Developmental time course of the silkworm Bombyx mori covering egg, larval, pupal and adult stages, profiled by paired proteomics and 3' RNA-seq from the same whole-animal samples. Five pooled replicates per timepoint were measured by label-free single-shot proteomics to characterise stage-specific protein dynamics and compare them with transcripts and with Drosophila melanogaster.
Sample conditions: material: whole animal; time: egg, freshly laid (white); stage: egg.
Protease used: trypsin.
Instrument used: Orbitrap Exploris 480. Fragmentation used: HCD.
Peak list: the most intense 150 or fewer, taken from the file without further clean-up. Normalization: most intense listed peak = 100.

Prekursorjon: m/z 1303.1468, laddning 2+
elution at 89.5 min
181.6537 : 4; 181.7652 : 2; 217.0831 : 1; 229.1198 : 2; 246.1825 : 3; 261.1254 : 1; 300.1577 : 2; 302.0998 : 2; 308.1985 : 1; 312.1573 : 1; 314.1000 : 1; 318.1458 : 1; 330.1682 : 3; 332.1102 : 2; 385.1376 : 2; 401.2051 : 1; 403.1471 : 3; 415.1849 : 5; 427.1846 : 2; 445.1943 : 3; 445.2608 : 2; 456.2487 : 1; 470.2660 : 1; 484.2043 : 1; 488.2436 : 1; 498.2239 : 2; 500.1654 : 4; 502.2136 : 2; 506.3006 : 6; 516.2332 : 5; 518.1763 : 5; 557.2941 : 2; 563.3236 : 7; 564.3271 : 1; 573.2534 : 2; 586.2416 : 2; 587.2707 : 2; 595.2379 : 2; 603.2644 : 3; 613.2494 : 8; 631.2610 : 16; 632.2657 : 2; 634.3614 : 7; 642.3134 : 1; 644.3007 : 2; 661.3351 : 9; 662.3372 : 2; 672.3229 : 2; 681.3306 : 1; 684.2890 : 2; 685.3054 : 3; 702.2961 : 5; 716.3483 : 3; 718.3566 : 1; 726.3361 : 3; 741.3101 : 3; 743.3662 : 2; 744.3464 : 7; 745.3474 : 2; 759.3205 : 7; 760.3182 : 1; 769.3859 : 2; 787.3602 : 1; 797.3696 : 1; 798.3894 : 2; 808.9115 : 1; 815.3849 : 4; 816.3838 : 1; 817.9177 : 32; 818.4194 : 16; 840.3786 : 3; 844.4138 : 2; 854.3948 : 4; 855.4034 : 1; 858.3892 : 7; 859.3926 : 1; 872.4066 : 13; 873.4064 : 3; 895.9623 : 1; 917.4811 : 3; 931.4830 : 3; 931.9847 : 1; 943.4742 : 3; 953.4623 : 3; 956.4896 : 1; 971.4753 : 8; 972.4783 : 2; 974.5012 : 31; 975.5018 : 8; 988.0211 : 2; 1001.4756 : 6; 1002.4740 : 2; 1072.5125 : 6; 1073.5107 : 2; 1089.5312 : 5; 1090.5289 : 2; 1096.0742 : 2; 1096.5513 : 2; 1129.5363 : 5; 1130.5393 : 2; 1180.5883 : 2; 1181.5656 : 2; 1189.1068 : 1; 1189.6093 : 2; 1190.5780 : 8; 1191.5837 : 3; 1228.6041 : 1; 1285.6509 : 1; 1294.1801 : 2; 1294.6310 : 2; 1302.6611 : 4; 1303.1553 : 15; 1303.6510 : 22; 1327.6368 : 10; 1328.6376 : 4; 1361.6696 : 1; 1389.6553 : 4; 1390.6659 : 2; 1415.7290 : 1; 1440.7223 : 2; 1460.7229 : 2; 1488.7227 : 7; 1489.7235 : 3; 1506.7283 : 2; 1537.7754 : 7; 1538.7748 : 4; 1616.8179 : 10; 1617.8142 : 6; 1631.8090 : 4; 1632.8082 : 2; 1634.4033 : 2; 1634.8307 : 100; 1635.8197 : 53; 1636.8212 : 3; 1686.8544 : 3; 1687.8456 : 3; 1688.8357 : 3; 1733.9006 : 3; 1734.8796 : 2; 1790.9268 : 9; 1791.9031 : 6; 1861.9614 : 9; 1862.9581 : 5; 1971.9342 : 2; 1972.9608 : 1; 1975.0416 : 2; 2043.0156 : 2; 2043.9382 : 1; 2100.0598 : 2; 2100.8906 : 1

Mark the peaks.
246.1825  y2 +VK
506.3006  y4 +PY
563.3236  y5 +G
634.3614  y6 +A
917.4811  y9 +PGE
974.5012  y10 +G
1089.5312  y11 +D
1190.5780  y12 +T
1327.6368  y13 +H
1440.7223  y14 +I
1537.7754  y15 +P
769.3859  y15²⁺
1634.8307  y16 +P
817.9177  y16²⁺
1733.9006  y17 +V
1790.9268  y18 +G
895.9623  y18²⁺
1861.9614  y19 +A
931.4830  y19²⁺
1975.0416  y20 +I
988.0211  y20²⁺
1189.1068  y24²⁺
229.1198  b2 +LD
300.1577  b3 +A
415.1849  b4 +D
502.2136  b5 +S
631.2610  b6 +E
744.3464  b7 +I
815.3849  b8 +A
872.4066  b9 +G
971.4753  b10 +V
1415.7290  b14
1631.8090  b16 +TD
1971.9342  b20
956.4896  y10-H2O
1072.5125  y11-NH3
1616.8179  y16-H2O
808.9115  y16-H2O²⁺
1180.5883  y24-NH3²⁺
484.2043  b5-H2O
613.2494  b6-H2O
726.3361  b7-H2O
797.3696  b8-H2O
854.3948  b9-H2O
953.4623  b10-H2O
603.2644  a6
716.3483  a7
844.4138  a9
943.4742  a10
1294.6310  p-NH3²⁺
1303.1553  p²⁺
217.0831  internal SE
261.1254  internal PY
302.0998  internal DAD
308.1985  internal PPI
312.1573  internal SEI-H2O
314.1000  internal DSE-H2O
318.1458  internal GPY
330.1682  internal SEI
332.1102  internal DSE
401.2051  internal SEIA
403.1471  internal ADSE
445.1943  internal DSEI
445.2608  internal PPIH
661.3351  internal PPIHTD
564.3271  y5 isotope
632.2657  b6 isotope
662.3372  internal PPIHTD isotope
745.3474  b7 isotope
816.3838  b8 isotope
818.4194  y16²⁺ isotope
855.4034  b9-H2O isotope
873.4064  b9 isotope
931.9847  y19²⁺ isotope
972.4783  b10 isotope
975.5018  y10 isotope
1073.5107  y11-NH3 isotope
1090.5289  y11 isotope
1189.6093  y24²⁺ isotope
1191.5837  y12 isotope
1303.6510  p²⁺ isotope
1328.6376  y13 isotope
1538.7748  y15 isotope
1617.8142  y16-H2O isotope
1632.8082  b16 isotope
1862.9581  y19 isotope

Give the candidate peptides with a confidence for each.
- LDADSEIAGVPPIHTDGPGEAGPYVK (prob. 0.99)

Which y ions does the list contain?
y2, y4, y5, y6, y9, y10, y11, y12, y13, y14, y15, y16, y17, y18, y19, y20 and y24.

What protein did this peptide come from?
GH18 domain-containing protein (692387, A0A8R2M2C1), residues 309 to 334 (other genes whose proteins hold it: 1).

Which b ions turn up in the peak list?
b2, b3, b4, b5, b6, b7, b8, b9, b10, b14, b16 and b20.